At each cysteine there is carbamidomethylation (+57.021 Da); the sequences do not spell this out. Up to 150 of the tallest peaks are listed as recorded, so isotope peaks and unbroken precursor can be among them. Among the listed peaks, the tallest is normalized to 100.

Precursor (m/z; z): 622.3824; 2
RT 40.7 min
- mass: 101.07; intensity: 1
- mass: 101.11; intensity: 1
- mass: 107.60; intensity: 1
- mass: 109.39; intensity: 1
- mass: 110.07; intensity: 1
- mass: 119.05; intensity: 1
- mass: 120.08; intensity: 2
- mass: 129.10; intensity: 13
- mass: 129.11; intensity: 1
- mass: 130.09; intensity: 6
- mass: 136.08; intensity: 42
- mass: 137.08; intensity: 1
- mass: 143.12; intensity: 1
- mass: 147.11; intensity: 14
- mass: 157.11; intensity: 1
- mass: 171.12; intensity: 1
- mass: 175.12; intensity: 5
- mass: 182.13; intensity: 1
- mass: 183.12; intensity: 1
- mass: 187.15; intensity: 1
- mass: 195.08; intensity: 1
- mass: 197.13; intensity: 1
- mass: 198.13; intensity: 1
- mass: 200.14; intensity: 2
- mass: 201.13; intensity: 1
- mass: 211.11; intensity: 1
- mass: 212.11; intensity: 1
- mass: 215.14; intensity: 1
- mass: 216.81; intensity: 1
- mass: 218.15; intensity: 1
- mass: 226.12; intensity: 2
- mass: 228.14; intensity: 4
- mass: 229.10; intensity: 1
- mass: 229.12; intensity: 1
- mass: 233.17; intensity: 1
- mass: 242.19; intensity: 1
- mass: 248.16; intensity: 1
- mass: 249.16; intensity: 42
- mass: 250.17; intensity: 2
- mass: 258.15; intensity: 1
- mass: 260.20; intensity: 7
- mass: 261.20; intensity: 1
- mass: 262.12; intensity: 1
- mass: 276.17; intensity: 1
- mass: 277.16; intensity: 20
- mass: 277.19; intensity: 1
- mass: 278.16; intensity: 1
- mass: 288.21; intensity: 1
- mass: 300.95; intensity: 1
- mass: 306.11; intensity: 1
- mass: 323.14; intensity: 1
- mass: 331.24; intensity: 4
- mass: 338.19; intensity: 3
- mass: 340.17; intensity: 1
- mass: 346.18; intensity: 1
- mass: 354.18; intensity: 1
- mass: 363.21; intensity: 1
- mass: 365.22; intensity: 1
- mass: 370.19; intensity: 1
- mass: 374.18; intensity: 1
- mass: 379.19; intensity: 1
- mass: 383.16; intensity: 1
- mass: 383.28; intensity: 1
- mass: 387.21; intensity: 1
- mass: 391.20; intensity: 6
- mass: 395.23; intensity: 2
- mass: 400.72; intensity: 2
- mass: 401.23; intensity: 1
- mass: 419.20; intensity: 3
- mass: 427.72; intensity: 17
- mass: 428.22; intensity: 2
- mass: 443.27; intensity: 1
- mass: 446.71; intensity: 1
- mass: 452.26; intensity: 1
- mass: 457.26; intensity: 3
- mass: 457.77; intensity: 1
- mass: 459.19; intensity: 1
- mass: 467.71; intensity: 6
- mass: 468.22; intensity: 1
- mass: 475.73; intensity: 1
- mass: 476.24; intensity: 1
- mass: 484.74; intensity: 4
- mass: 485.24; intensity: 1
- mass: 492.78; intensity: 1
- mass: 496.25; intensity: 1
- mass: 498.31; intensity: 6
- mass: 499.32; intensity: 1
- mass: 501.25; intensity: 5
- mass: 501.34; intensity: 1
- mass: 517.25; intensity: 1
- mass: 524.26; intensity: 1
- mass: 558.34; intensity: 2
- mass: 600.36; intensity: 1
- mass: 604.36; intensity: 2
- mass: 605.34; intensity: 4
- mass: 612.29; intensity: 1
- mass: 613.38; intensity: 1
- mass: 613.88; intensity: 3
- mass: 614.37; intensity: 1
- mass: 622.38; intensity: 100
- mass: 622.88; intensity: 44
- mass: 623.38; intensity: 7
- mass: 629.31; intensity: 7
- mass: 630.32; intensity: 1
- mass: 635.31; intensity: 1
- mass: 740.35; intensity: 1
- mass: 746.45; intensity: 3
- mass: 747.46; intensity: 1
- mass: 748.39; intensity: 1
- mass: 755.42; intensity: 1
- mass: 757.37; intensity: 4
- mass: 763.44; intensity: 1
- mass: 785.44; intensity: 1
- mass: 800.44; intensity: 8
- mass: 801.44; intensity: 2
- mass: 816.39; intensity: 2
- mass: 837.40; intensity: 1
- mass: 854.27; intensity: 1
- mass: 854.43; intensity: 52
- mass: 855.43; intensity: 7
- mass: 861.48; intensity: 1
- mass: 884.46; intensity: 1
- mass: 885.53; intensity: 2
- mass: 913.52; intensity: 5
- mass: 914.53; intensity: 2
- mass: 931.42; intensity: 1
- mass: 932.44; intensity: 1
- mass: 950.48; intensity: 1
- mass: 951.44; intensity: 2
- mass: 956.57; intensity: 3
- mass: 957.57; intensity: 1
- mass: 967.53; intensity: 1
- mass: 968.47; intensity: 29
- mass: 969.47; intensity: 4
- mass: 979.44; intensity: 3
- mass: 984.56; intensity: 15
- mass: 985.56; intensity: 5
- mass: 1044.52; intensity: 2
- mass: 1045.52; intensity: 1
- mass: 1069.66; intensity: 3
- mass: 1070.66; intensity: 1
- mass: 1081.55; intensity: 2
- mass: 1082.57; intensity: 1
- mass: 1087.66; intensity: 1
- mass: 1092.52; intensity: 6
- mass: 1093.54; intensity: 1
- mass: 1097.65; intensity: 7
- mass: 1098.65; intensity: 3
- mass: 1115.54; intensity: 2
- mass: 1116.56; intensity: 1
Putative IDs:
- RIIDSTGGLALK | 90%
Monoisotopic mass: 1242.7296 Da; Backbone bonds with an ion: 6 of 11; Protein match: Dihydrolipoyl dehydrogenase (lpdA, A0AAW9K3A7); Organism: Carnobacterium maltaromaticum; Observed mass: 1242.750 Da
Ions assigned: immonium K = 101.11; y1-H2O+ = 129.10; a1+ = 129.11; y1-NH3+ = 130.09; y1+ = 147.11; y2-H2O+ = 242.19; y2+ = 260.20; y2+ 13C = 261.20; y3+ = 331.24; b7-H2O++ = 363.21; b3+ = 383.28; b8++ = 400.72; b8++ 13C = 401.23; b9++ = 457.26; b9++ 13C = 457.77; b10++ = 492.78; b4+ = 498.31; b4+ 13C = 499.32; parent-H2O++ = 613.38; parent++ = 622.38; parent++ 13C = 622.88; parent++ 13C2 = 623.38; y8+ = 746.45; y8+ 13C = 747.46; b8+ = 800.44; b8+ 13C = 801.44; y9+ = 861.48; a9+ = 885.53; b9+ = 913.52; b9+ 13C = 914.53; a10+ = 956.57; a10+ 13C = 957.57; b10-NH3+ = 967.53; b10+ = 984.56; b10+ 13C = 985.56; b11+ = 1097.65; b11+ 13C = 1098.65
Another precursor seems to contribute: YLNPQQYYR (2+, m/z 622.82): y1+ = 175.12; b2+ = 277.16; y2+ = 338.19; b3+ = 391.20; y3+ = 501.25; y4+ = 629.31; y5+ = 757.37; y6+ = 854.43; y7+ = 968.47; y8+ = 1081.55

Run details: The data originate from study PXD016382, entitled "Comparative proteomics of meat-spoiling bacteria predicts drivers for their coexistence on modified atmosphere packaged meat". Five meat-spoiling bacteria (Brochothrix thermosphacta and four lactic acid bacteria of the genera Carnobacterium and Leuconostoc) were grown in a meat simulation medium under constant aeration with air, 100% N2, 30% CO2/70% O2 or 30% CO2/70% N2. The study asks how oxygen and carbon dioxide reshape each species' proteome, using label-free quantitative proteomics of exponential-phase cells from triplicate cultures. Experimental condition: material: bacterial cells; medium: meat simulation medium; time: exponential growth phase. Cleavage enzyme: trypsin. The spectra come from Q Exactive HF-X, and fragmentation was by HCD.